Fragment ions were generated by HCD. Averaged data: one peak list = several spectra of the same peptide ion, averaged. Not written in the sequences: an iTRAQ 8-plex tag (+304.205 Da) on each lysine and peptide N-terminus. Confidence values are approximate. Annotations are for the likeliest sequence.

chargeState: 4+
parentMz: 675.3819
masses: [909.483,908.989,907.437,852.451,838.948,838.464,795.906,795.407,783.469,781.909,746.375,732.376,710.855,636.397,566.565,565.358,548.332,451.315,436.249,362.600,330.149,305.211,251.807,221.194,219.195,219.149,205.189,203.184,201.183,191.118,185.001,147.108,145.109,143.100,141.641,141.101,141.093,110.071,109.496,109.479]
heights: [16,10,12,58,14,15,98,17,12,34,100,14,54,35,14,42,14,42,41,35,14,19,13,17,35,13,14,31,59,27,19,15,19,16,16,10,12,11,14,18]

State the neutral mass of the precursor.
First m/z − 1.00728, then × 4: 2697.498 Da.

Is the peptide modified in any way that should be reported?
Negative.

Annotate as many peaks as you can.
m/z 451.315: y1 +K
m/z 565.358: y2 +N
m/z 636.397: y3 +A
m/z 783.469: y4 +F
m/z 566.565: y17++++
m/z 436.249: b1 +M
m/z 907.437: b5
m/z 710.855: b9++
m/z 746.375: b10++ +A
m/z 795.906: b11++ +V
m/z 852.451: b12++ +L
m/z 908.989: b13++ +L
m/z 548.332: y2-NH3
m/z 305.211: tag ion
m/z 909.483: b13++ 13C

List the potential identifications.
- MLNEDELRDAVLLVFANK, very strong, 99%